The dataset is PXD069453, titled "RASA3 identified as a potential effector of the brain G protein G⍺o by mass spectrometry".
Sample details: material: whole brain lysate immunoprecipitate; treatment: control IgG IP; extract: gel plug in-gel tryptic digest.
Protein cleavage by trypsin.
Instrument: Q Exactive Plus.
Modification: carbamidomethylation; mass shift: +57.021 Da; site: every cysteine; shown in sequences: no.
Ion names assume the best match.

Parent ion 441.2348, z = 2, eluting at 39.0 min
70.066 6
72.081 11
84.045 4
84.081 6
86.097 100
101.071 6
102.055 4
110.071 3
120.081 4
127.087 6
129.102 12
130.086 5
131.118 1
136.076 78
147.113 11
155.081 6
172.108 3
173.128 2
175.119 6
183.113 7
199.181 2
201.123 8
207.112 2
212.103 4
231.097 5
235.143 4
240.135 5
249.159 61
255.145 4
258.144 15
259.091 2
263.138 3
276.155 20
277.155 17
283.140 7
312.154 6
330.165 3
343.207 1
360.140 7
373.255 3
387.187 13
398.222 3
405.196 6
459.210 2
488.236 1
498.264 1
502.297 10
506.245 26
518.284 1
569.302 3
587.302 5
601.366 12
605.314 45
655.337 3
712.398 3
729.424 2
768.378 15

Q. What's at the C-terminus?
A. Lysine, written K.

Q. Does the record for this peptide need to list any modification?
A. Modifications to report: none.

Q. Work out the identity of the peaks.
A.
y1 +K	147.113
y2 +E	276.155
y3 +E	405.196
y4 +T	506.245
y5 +V	605.314
y6 +Y	768.378
b2 +LY	277.155
y1-H2O	129.102
y1-NH3	130.086
y2-H2O	258.144
y3-H2O	387.187
y4-H2O	488.236
y5-H2O	587.302
a2	249.159
internal VT-CO	173.128
internal VT-H2O	183.113
internal VT	201.123
internal TE	231.097
internal YV-CO	235.143
internal EE	259.091
internal YV	263.138
internal VTE-H2O	312.154
internal VTE	330.165
internal TEE	360.140
internal VTEE	459.210
V immonium	72.081
E-H2O immonium	84.045
K-NH3 immonium	84.081
L/I immonium	86.097
E immonium	102.055
Y immonium	136.076

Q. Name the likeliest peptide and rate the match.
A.
1. LYVTEEK, secure, 99%

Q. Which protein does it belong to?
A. Myosin phosphatase Rho-interacting protein (Mprip, Q5SWZ5), residues 1230 to 1236.

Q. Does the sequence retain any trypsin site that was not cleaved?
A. No missed cleavages.